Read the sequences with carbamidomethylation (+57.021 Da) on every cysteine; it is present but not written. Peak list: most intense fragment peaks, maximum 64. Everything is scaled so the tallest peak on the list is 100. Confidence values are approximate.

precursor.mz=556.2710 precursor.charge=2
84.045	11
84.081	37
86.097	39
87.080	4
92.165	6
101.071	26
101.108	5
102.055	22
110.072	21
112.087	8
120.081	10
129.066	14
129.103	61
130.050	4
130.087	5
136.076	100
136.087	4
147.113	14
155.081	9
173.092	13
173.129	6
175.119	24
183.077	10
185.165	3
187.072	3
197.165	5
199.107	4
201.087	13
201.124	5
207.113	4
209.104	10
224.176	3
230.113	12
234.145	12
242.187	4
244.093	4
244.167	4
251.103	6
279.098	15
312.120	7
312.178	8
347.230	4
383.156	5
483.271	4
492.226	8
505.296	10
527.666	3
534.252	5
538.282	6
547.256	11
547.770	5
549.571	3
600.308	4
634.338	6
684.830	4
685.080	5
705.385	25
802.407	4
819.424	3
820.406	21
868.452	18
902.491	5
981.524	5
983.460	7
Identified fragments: y1 +K = 147.113; y2 +S = 234.145; y3 +L = 347.230; y5 +GT = 505.296; y6 +Q(+0.98) = 634.338; y7 +A = 705.385; y8 +D = 820.406; y9 +Y = 983.460; b2 +GA = 129.066; y1-H2O = 129.103; y1-NH3 = 130.087; y8-H2O = 802.407; a2 = 101.071; precursor-H2O(2+) = 547.256; int AQ(+0.98)-CO = 173.092; int LS-CO = 173.129; int DA = 187.072; int AQ(+0.98) = 201.087; int LS = 201.124; int YD-CO = 251.103; int YD = 279.098; imm K-NH3 = 84.081; imm L/I = 86.097; imm K = 101.108; imm Y = 136.076
Best candidate: GAYDAQ(+0.98)GTLSK
Match confidence: 99%
Modifications: deamidation on Q6
Precursor mass error: +7.3 ppm
Bonds covered: 8 of 10
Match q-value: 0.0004
Observed mass: 1110.527 Da

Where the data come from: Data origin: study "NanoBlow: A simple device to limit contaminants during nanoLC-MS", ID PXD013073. Species of origin: Mus musculus. Conditions of this sample: material: brain tryptic digest; dose: 100 ng peptide injected. Enzymatic digestion was performed using trypsin. Recorded with HCD fragmentation (instrument: Q Exactive).